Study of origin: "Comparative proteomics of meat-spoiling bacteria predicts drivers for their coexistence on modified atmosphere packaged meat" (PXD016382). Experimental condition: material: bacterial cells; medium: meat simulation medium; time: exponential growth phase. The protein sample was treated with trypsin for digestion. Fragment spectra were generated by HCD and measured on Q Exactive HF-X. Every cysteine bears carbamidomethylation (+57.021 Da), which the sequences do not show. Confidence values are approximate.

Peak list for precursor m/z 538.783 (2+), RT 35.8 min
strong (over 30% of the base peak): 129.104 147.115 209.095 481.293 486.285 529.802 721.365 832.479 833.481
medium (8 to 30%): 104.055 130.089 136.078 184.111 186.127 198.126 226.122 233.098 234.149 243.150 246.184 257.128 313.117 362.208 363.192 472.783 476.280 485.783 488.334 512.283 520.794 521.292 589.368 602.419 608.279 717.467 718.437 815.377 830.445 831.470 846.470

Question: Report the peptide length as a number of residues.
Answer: Number of residues: 11.

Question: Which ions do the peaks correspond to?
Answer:
ion	m/z
y1-H2O	129.104
y1	147.115
y7	721.365
y1-NH3	130.089
y6	608.279
b3	257.128
y4	362.208
immonium M	104.055

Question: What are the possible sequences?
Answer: {"AANVLMDSGAK": 0.99}
Probable co-eluting peptide: DNGAEIIESK (2+, m/z 538.28): y2 234.149, y3 363.192, y4 476.280, y5 589.368, y8 846.470